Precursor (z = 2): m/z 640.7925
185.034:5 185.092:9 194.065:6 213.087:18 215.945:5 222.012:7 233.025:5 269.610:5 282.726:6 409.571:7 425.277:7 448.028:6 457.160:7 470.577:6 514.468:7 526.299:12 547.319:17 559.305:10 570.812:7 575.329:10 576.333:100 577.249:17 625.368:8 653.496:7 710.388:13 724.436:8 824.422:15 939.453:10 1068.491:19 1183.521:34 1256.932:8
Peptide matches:
- PDEDNYSITAR (0.99)
Modifications: none; Chemical formula: C53H81N15O22; Calculated monoisotopic mass: 1279.5681 Da; Intensity explained: 36%; Backbone bonds with an ion: 6 of 10; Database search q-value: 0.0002; Source protein: Glutamate synthase [NADPH] large chain (gltB, Q8KFC6); Position in protein: 466-476; Protein's organism: Chlorobaculum tepidum; Observed mass: 1279.570 Da; Peptide ends: one end was not made by the enzyme
Matched peaks: 547.319 is y5, 710.388 is y6, 824.422 is y7, 939.453 is y8, 1068.491 is y9, 1183.521 is y10, 213.087 is b2, 457.160 is b4, 185.092 is a2

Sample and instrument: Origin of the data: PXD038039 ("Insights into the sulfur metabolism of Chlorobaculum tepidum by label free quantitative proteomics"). Taxonomy: Chlorobaculum tepidum TLS. Conditions of this sample: material: whole cell lysate; time: 40 hours post incubation. Digestion: trypsin. MS2 fragmentation method: HCD.